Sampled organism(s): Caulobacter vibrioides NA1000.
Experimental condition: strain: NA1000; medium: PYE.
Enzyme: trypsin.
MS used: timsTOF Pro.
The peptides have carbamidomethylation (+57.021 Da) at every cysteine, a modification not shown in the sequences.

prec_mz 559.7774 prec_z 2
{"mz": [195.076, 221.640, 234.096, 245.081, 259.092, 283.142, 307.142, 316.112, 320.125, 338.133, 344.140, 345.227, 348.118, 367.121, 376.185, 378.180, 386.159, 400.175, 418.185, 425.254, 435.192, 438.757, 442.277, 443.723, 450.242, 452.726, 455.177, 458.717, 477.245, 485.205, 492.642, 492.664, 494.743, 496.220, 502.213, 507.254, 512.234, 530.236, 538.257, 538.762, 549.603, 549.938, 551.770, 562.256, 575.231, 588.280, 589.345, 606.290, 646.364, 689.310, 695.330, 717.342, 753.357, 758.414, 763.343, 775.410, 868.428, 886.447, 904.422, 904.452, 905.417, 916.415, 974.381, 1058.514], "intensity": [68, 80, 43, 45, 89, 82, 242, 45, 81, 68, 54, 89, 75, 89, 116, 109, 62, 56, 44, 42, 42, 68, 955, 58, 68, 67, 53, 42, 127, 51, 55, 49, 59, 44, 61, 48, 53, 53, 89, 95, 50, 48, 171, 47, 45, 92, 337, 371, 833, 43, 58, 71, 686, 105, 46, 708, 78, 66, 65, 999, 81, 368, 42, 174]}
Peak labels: 904.452 is y8, 442.277 is y4, 646.364 is y6, 775.410 is y7, 589.345 is y5, 259.092 is int. EE, 345.227 is y3, 452.726 is y8^2, 886.447 is y8-18, 443.723 is y8-18^2, 344.140 is b3, 455.177 is b4-18, 316.112 is int. EEG, 425.254 is y4-17
ID: DVEEGFPAVR, probability 99%
Molecular formula: C49H75N13O17 | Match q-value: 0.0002 | From protein: propionyl-CoA carboxylase (CCNA_02261, A0A0H3CA85) | Position in protein: 176-185 | Species: Caulobacter vibrioides | Precursor neutral mass: 1117.540 Da | Residues whose order the peaks leave open: D1-V2, A8-R10